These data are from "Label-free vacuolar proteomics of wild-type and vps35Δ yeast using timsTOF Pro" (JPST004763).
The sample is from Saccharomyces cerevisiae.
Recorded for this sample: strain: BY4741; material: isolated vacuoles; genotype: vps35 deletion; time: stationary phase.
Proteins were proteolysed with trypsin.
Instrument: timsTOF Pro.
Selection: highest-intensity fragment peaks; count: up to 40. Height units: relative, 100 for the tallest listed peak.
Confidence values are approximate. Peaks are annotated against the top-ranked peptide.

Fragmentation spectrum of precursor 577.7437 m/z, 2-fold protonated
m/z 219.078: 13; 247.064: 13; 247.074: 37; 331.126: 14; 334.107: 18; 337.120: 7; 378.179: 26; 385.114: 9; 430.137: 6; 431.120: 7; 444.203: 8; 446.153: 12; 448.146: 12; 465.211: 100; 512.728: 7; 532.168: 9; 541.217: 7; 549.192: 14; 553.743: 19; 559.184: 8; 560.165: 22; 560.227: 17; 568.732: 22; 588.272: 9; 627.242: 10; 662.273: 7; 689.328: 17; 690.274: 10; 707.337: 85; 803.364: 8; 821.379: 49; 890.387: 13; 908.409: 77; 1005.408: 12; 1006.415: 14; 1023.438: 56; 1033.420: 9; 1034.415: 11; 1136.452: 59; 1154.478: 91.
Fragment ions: y_3+ +C(+57.02)AK (378.179), y_4+ +S (465.211), y_6+ +EI (707.337), y_7+ +N (821.379), y_8+ +S (908.409), y_9+ +D (1023.438), b_2+ +MD (247.074), b_3+ +S (334.107), b_4+ +N (448.146), b_6+ +EI (690.274), y_6-H2O+ (689.328), y_7-H2O+ (803.364), y_9-NH3+ (1006.415), b_4-H2O+ (430.137), b_4-NH3+ (431.120), b_5-H2O+ (559.184), b_5-NH3+ (560.165), a_2+ (219.078), precursor-H2O++ (568.732), precursor+ (1154.478), int(SNE) (331.126), int(DSNE) (446.153)
Peptide: MDSNEISC(+57.02)AK, very strong, 99%
Chemical formula: C44H75N13O19S2
Monoisotopic mass: 1153.4744 Da
Explained intensity: 75%
Cleavages seen: 6 of 9
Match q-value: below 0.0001
Source protein: Altered inheritance of mitochondria protein 6 (AIM6, Q07716)
Location: 327-336
Organism: Saccharomyces cerevisiae
Neutral mass: 1153.473 Da
Residues whose order the peaks leave open: E5-I6, C8-K10